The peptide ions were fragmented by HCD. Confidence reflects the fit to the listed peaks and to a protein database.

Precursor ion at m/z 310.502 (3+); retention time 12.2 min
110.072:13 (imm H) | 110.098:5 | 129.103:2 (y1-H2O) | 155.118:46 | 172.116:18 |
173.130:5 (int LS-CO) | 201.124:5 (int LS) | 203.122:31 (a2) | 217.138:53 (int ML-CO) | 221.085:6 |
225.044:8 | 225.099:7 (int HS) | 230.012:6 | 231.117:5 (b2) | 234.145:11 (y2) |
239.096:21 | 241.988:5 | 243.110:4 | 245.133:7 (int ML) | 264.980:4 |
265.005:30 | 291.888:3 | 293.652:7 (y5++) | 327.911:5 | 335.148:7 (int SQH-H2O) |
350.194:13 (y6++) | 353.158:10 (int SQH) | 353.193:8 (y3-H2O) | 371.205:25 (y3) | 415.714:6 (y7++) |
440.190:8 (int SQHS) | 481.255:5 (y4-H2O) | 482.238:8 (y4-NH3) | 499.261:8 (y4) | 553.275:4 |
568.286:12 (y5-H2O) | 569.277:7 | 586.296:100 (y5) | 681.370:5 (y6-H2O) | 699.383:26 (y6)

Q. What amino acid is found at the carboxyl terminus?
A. The residue is lysine (K).

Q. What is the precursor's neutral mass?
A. First m/z − 1.00728, then × 3: 928.484 Da.

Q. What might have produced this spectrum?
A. VMLSQHSK (near certain, 99%)

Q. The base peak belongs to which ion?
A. m/z 586.296 is due to y5, that is, the last 5 residues (SQHSK), charge 1+.

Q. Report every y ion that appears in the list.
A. y2, y3, y4, y5, y6 and y7.

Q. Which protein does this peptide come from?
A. Photoreceptor-specific nuclear receptor (NR2E3, Q9Y5X4), residues 351 to 358.

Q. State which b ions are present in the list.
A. b2.